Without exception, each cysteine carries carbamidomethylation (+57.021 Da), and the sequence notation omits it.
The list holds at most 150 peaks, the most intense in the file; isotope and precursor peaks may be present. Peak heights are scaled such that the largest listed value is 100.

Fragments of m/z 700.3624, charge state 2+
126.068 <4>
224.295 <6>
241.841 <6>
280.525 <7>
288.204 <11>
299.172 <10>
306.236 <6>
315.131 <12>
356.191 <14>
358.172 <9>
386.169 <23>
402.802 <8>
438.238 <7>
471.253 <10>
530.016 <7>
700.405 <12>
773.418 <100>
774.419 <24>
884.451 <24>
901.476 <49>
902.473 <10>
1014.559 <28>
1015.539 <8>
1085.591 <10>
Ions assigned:
y7 773.418
y8 901.476
y9 1014.559
y8-NH3 884.451
y7 M+1 774.419
b4 386.169
b3 315.131
y2 288.204
y10 1085.591
y8 M+1 902.473
internal NAI 299.172
a4 358.172
Interpretation: AENAIQPSSVDLR, probability 0.90
Chemical formula: C58H98N18O22
Precursor mass error: -0.0 ppm
Matched intensity: 77%
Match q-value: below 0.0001
Taxon: Ferrimicrobium acidiphilum
Observed mass: 1398.710 Da
Order not fixed by the main ion series: A1-N3, P7-D11, L12-R13

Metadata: Origin (species): Ferrimicrobium acidiphilum DSM 19497. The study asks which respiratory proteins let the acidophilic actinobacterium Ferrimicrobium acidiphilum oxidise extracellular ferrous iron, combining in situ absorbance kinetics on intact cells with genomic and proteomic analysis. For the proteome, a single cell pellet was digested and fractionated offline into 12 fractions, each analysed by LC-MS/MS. Recorded for this sample: strain: DSM 19497; material: cells. Digestion was done with trypsin. Instrument and fragmentation method: Orbitrap Fusion, HCD.